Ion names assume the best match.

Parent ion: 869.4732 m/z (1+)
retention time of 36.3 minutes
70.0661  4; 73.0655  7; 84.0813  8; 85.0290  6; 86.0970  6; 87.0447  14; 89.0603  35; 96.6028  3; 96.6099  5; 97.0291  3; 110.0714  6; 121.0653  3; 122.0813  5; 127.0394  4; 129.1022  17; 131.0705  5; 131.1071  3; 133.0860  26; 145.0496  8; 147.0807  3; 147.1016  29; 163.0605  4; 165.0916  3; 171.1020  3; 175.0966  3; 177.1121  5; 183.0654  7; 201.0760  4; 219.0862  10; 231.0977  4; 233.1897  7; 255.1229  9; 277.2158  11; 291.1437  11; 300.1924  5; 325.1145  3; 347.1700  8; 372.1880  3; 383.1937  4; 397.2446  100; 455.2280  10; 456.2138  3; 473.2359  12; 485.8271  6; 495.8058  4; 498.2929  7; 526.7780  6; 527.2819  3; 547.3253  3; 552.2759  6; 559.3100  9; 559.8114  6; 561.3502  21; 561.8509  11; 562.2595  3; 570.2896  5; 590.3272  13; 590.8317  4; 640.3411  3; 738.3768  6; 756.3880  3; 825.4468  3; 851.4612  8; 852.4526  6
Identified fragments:
  300.1924 y3 +PAL
  397.2446 y4 +P
  498.2929 y5 +T
  372.1880 b3 +KEN
  473.2359 b4 +T
  570.2896 b5 +P
  738.3768 b7 +PA
  455.2280 b4-H2O
  456.2138 b4-NH3
  552.2759 b5-H2O
  851.4612 precursor-H2O
  852.4526 precursor-NH3
  70.0661 immonium P
  84.0813 immonium K-NH3
  86.0970 immonium L/I
Candidate peptides:
1. KENTPPAL [99%]
Modifications: none
Elemental formula: C38H64N10O13
Monoisotopic mass: 868.4654 Da
Mass error: +0.6 ppm
Intensity explained: 33%
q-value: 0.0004
Protein: Ribonucleoside-diphosphate reductase subunit M2 (RRM2, P31350)
Location: 30-37
Protein's organism: Homo sapiens

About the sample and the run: The sample derives from Homo sapiens. Sample details: strain: HMy2.C1R transfected with HLA-B*40:02; material: B lymphoblastoid cells; extract: HLA class I-bound peptides (W6/32 immunoaffinity, acid elution). The peptides went into the measurement without being digested by a protease. For these measurements the instrument was Q Exactive and fragmentation was done by HCD.